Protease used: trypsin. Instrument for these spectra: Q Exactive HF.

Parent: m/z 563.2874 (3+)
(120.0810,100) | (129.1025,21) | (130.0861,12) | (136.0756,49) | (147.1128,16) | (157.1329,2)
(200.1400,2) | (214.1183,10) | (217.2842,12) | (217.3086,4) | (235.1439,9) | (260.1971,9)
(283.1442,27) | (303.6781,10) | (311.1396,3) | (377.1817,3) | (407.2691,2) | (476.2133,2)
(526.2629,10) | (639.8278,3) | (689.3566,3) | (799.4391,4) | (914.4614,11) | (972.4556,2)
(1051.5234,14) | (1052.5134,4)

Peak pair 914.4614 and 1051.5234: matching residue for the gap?
They sit 137.0620 apart, and that matches histidine (H) (residue mass 137.0589).

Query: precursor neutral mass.
1686.840 Da, the result of (m/z minus 1.00728) times 3.

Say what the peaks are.
  147.1128 y1 +K
  260.1971 y2 +L
  407.2691 y3 +F
  799.4391 y7
  914.4614 y8 +D
  1051.5234 y9 +H
  526.2629 y9++
  639.8278 y11++ +NL
  689.3566 y12++ +V
  311.1396 b2 +FY
  129.1025 y1-H2O
  130.0861 y1-NH3
  283.1442 a2
  214.1183 int(VN)
  377.1817 int(YVN)
  120.0810 F immonium
  136.0756 Y immonium

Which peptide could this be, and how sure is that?
FYVNLHDGSTFFLK, probability 99%

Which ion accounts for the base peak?
What appears at m/z 120.0810 is F immonium, namely the immonium ion of phenylalanine.

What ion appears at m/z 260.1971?
The m/z 260.1971 peak is y2, meaning the last 2 residues (LK), charge 1+.